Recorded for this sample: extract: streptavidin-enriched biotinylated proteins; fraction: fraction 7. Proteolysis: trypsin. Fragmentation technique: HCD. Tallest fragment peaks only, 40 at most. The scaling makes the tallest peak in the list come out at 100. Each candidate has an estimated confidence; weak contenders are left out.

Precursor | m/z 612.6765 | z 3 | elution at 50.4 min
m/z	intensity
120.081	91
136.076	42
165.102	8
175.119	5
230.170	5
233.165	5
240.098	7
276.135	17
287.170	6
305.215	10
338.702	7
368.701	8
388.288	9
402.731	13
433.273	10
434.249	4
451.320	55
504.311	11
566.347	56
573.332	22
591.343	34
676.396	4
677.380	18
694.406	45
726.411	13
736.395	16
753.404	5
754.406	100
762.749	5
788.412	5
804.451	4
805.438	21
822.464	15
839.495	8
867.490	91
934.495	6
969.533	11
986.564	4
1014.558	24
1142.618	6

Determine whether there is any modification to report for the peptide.
Yes, it has a TMTpro tag on the N-terminus and a TMTpro tag on K10.

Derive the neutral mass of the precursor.
Using (m/z − 1.00728) × 3, the mass is 1835.008 Da.

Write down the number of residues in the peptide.
A total of 10 residues.

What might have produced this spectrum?
[TMTpro]-QASYLFQQDK[TMTpro]
Confidence: 99%

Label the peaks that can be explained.
451.320 -> y1+, 566.347 -> y2+, 694.406 -> y3+, 822.464 -> y4+, 969.533 -> y5+, 433.273 -> b1+, 504.311 -> b2+, 591.343 -> b3+, 754.406 -> b4+, 867.490 -> b5+, 1014.558 -> b6+, 1142.618 -> b7+, 676.396 -> y3-H2O+, 677.380 -> y3-NH3+, 338.702 -> y3-H2O++, 804.451 -> y4-H2O+, 805.438 -> y4-NH3+, 402.731 -> y4-H2O++, 573.332 -> b3-H2O+, 736.395 -> b4-H2O+, 726.411 -> a4+, 839.495 -> a5+, 986.564 -> a6+, 276.135 -> int(FQ), 120.081 -> F immonium, 136.076 -> Y immonium, 305.215 -> cleaved tag

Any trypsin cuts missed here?
Zero.